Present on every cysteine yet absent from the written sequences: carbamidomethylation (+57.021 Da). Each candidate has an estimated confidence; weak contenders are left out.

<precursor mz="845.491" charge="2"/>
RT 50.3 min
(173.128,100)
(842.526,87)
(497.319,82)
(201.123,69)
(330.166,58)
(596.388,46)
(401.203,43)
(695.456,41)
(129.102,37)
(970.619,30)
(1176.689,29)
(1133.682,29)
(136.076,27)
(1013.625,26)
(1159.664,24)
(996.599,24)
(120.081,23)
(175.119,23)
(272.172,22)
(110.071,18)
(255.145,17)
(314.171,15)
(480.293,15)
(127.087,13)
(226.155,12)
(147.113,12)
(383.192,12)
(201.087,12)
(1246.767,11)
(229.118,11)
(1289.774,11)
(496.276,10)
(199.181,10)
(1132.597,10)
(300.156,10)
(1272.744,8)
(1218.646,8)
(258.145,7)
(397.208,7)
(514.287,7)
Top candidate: TVEALYK[+43.0058]FVVPKPR (near certain)
Formula: C80H128N20O20
Monoisotopic mass: 1688.9614 Da
Neutral mass: 1688.967 Da
Order not fixed by the main ion series: T1-V2, P11-K12
Fragment annotation:
173.13,a2
842.53,y7
497.32,y4
201.12,b2
330.17,b3
596.39,y5
401.20,b4
695.46,y6
1176.69,y9
136.08,immonium Y
1013.63,y8
1159.66,y9-NH3
996.60,y8-NH3
120.08,immonium F
175.12,y1
272.17,y2
255.15,y2-NH3
314.17,int(EAL)
480.29,y4-NH3
226.16,int(PK)
383.19,b4-H2O
201.09,int(EA)
229.12,int(VE)
1289.77,y10
496.28,b5-H2O
300.16,int(VEA)
1272.74,y10-NH3
514.29,b5

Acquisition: Sample origin: Homo sapiens. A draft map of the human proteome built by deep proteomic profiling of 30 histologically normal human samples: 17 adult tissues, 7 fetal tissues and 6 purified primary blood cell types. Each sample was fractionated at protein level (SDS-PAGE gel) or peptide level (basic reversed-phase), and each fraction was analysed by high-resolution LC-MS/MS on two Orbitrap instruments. Recorded for this sample: clinical group: histologically normal; time: adult; material: CD4+ T cells; extract: SDS-PAGE gel protein fractionation; method: gel fractionation, LTQ Orbitrap Velos; fraction: 18. Protease for the digest: trypsin. Fragmentation | HCD.